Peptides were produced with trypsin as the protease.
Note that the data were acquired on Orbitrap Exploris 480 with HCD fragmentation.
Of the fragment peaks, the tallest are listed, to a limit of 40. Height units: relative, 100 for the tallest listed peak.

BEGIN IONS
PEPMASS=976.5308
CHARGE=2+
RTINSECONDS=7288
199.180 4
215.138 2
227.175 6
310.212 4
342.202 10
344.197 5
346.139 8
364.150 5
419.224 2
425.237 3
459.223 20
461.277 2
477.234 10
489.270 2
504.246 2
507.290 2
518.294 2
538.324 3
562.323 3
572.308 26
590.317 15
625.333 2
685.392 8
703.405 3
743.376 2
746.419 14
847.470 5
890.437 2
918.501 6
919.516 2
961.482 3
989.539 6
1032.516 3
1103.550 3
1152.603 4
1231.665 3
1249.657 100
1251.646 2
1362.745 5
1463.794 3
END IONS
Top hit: IIDFTIPYAATPAAFAAAK (0.99)
Modified residues: none
Formula: C94H142N20O25
Calculated monoisotopic mass: 1951.0455 Da
Mass error: +0.8 ppm
Cleavages seen: 11 of 18
Precursor neutral mass: 1951.047 Da
Order taken from the database: P12-A14, F15-K19
Annotation: 199.180: a(2) | 215.138: int. TI | 227.175: b(2) | 342.202: b(3) | 346.139: int. DFT-H2O | 364.150: int. DFT | 461.277: a(4) | 477.234: int. IDFT | 489.270: b(4) | 504.246: int. PYAAT | 507.290: y(5) | 562.323: a(5) | 572.308: b(5)-H2O | 590.317: b(5) | 625.333: y(13)^2 | 685.392: b(6)-H2O | 703.405: b(6) | 746.419: y(8) | 847.470: y(9) | 918.501: y(10) | 989.539: y(11) | 1152.603: y(12) | 1249.657: y(13) | 1362.745: y(14) | 1463.794: y(15)